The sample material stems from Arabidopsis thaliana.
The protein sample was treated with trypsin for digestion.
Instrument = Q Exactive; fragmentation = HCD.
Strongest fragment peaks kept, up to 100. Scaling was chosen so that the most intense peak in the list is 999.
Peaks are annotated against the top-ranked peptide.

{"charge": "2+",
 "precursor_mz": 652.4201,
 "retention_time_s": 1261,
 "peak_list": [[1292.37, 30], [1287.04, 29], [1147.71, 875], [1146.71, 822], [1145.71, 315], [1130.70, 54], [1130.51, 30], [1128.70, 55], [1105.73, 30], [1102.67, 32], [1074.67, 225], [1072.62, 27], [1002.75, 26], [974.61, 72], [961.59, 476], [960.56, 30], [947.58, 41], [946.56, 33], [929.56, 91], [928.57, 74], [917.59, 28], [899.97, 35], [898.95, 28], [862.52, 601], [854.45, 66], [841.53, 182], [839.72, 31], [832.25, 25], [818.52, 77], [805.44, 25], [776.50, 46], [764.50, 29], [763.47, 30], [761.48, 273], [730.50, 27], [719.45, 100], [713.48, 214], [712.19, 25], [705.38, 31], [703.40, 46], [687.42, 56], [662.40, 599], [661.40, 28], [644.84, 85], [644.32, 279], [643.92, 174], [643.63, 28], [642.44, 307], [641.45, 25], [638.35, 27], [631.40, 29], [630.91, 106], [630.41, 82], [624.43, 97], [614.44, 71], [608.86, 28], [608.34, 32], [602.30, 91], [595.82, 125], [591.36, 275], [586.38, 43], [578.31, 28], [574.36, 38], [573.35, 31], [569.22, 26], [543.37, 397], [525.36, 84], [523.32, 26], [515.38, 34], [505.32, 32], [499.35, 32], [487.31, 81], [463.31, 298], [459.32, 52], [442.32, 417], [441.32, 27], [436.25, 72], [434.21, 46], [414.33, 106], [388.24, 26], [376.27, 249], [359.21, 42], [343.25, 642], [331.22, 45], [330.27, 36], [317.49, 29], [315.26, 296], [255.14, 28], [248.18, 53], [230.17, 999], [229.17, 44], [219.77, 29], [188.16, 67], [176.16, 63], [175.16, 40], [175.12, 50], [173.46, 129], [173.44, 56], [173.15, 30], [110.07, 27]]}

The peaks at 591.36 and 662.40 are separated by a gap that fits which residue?
A difference of 71.04 is observed; it matches alanine (A), residue mass 71.04.

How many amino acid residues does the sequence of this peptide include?
Residue count: 8.

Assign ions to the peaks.
tag ion: 230.17
a1: 315.26
b1: 343.25
y1: 376.27
a2: 414.33
b2: 442.32
y2: 463.31
a3: 515.38
b3-H2O: 525.36
b3: 543.37
y3-H2O: 573.35
y3: 591.36
a4: 614.44
b4-H2O: 624.43
b4: 642.44
y4: 662.40
b5: 713.48
y5: 761.48
b6: 841.53
y6: 862.52
b7: 928.57
y7: 961.59

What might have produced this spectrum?
[+229.1629]-LVTVAQSK[+229.1629]
Reliability: very strong
Could also be: -

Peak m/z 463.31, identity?
The peak at m/z 463.31 is the ion y2, which here means the last 2 residues (SK), charge 1+.

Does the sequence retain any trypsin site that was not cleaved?
It has none.

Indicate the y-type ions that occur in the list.
y1, y2, y3, y4, y5, y6 and y7.